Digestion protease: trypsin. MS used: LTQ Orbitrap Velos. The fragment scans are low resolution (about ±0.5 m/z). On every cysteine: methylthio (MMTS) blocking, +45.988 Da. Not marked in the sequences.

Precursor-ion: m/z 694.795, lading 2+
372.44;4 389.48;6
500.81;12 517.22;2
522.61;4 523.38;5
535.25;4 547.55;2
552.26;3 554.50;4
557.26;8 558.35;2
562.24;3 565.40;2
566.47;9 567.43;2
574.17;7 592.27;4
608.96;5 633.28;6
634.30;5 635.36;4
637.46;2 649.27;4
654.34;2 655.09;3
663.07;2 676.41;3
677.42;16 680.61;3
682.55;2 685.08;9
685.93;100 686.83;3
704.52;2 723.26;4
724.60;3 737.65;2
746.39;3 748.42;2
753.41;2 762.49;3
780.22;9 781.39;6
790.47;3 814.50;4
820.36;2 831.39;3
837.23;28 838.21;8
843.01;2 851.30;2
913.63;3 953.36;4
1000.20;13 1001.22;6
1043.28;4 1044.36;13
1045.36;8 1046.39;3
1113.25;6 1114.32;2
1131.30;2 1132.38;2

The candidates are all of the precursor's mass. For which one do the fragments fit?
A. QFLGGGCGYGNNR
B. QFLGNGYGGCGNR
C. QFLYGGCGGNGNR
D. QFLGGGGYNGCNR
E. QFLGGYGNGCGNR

QFLYGGCGGNGNR, listed as C.

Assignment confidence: high
Fragment annotation: 517.22: y5 | 574.17: y6 | 723.26: y7 | 780.22: y8 | 837.23: y9 | 1000.20: y10 | 500.81: y10 2+ | 552.26: b4 | 1043.28: b10 | 535.25: b4-NH3 | 592.27: b5-NH3 | 649.27: b6-NH3 | 557.26: y11 2+ or y6-NH3 | 685.93: parent-H2O 2+ | 781.39: y8 13C | 838.21: y9 13C | 1001.22: y10 13C